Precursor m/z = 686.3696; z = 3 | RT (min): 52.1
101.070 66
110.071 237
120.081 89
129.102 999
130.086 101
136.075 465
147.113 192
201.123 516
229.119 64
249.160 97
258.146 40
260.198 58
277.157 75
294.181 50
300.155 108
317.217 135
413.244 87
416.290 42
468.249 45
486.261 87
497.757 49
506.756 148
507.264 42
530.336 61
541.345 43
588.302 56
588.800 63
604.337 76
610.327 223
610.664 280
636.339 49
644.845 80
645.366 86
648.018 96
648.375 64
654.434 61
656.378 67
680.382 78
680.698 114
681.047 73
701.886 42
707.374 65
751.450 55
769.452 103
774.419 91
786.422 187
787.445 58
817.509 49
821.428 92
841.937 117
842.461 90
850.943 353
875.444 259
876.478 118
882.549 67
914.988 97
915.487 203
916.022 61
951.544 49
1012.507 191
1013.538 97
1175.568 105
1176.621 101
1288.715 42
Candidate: DLKEGLLLYHTEN[Deamidated]NVGLK
Match confidence: medium, 75%
Runners-up: DLKEGLLLYHTENN[Deamidated]VGLK - very low, 20%
Precursor neutral mass: 2056.087 Da
Annotation for the leading candidate: immonium H = 110.071, y1-H2O = 129.102, y1-NH3 = 130.086, immonium Y = 136.075, y1 = 147.113, a2 = 201.123, b2 = 229.119, internal-LY-CO = 249.160, internal-KE = 258.146, y2 = 260.198, internal-LY = 277.157, internal-EGL = 300.155, y3 = 317.217, y4 = 416.290, b4-H2O = 468.249, b4 = 486.261, y9-H2O++ = 497.757, y9++ = 506.756, y5 = 530.336, y6 = 645.366, parent-NH3+++ = 680.698, b7 = 769.452, y14++ = 786.422, y15-H2O++ = 841.937, y15++ = 850.943, y8 = 875.444, y16++ = 914.988, y16++ iso1 = 915.487, y9 = 1012.507, y10 = 1175.568

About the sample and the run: Organism(s): Homo sapiens. Protease for the digest: trypsin. Note that fragmentation was by HCD.